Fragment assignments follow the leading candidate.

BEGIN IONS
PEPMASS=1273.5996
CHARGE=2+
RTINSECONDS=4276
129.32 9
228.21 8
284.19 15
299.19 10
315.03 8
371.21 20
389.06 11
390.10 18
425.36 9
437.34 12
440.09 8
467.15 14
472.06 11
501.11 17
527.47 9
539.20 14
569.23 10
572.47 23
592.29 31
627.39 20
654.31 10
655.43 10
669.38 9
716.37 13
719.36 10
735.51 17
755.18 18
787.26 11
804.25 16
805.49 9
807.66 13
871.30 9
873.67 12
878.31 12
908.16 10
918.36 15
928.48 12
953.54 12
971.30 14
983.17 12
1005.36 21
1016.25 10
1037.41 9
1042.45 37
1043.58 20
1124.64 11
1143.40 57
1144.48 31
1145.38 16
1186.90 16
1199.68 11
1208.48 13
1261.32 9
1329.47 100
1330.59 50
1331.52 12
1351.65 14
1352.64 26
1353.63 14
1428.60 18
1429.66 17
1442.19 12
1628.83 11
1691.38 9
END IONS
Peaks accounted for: 390.10 is y_4; 592.29 is y_6; 755.18 is y_7; 971.30 is y_9; 1042.45 is y_10; 1143.40 is y_11; 1329.47 is y_12; 1428.60 is y_13; 804.25 is b_8; 918.36 is b_9; 1005.36 is b_10; 315.03 is y_3-H2O; 284.19 is b_3-H2O; 787.26 is b_8-NH3; 1043.58 is y_10 isotope; 1144.48 is y_11 isotope; 1330.59 is y_12 isotope; 1429.66 is y_13 isotope
Matches:
- ISTLSTSNNSLVWTATDYSDGEGK: 98%
Elemental formula: C108H168N28O43; Error: +1.0 ppm; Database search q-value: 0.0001; Precursor neutral mass: 2545.185 Da; Stretches of unproven order: I1-N8, T16-D17, S19-D20, G21-K24

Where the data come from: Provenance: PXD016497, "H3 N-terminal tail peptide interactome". Sample origin: Xenopus laevis. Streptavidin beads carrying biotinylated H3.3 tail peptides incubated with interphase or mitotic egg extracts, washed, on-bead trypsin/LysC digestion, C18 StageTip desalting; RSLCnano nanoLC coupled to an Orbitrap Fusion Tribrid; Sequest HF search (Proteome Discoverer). Sample details: material: egg extract; extract: biotinylated H3.3 N-terminal tail peptide pull-down, streptavidin beads. The protease used was trypsin. The experiment used HCD for fragmentation. MS2 resolution: low (0.5 m/z tolerance).